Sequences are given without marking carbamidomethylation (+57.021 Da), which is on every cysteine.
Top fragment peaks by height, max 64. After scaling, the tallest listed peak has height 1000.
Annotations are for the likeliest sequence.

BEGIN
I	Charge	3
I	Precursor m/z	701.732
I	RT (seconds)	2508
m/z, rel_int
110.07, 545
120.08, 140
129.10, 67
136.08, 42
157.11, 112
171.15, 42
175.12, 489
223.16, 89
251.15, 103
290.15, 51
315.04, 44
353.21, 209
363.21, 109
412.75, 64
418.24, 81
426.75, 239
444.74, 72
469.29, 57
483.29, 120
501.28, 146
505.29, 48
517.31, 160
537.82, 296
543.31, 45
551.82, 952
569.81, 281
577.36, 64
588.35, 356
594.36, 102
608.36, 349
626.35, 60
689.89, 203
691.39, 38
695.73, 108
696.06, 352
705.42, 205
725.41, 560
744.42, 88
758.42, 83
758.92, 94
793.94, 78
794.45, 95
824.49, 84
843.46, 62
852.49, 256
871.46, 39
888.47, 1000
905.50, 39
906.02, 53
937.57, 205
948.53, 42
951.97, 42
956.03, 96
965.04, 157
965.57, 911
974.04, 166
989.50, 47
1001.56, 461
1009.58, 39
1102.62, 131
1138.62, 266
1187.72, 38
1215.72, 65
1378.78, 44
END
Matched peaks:
888.47  y(7)
551.82  b(9)++
965.57  b(8)
725.41  y(6)
110.07  imm. H
175.12  y(1)
1001.56  y(8)
588.35  y(5)
696.06  precursor-NH3+++
608.36  b(10)++
569.81  y(9)++
1138.62  y(9)
852.49  b(7)
426.75  b(7)++
353.21  b(6)++
705.42  b(6)
937.57  a(8)
689.89  b(11)++
974.04  y(16)++
517.31  y(4)
965.04  b(16)++
501.28  y(8)++
120.08  imm. F
1102.62  b(9)
483.29  b(8)++
157.11  y(1)-H2O
363.21  y(6)++
695.73  precursor-H2O+++
251.15  LH internal
956.03  b(16)-H2O++
758.92  b(12)++ isotope
223.16  LH-CO internal
824.49  a(7)
758.42  b(12)++
418.24  y(3)
793.94  b(13)++
444.74  y(7)++
1215.72  b(10)
577.36  b(5)
626.35  y(10)++
290.15  y(2)
543.31  b(9)-NH3++
1378.78  b(11)
136.08  imm. Y
1187.72  a(10)
Leading candidate: RHGILQFLHIYHAVKDR - 0.99
Mods: none | Bond coverage: 13 of 16 | Protein's organism: Homo sapiens

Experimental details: The sample material stems from Homo sapiens. Digestion enzyme: trypsin. Fragmentation technique: HCD.